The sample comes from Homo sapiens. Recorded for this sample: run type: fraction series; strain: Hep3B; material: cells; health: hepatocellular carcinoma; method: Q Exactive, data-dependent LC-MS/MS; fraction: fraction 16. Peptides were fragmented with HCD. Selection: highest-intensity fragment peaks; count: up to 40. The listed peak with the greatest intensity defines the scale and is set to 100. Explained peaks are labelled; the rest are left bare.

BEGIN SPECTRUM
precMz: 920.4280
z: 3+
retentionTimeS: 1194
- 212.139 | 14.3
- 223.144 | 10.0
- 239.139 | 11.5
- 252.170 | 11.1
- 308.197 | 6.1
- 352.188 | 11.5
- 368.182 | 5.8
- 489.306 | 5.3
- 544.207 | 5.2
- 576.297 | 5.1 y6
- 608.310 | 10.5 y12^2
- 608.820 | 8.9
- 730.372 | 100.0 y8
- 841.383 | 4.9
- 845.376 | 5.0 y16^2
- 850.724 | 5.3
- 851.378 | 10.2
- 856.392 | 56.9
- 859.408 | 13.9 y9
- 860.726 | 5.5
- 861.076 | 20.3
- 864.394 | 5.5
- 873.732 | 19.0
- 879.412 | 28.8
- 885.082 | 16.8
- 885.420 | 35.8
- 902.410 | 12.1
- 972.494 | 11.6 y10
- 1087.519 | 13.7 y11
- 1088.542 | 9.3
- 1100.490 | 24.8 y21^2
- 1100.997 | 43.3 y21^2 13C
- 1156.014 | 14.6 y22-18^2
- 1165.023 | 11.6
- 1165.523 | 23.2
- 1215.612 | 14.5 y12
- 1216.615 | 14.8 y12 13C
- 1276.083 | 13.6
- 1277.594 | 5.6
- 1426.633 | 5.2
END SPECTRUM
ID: (ac)-M(ox)KLEPNLGEDDEDKDLEPGPSGTSK [probable]
Mods: acetylation on the N-terminus and oxidation on M1 | Molecular formula: C114H183N29O48S | Calculated monoisotopic mass: 2758.2491 Da | Error: +4.7 ppm | Explained intensity: 42% | Protein: Symplekin (SYMPK, Q92797) | Residues: 360-384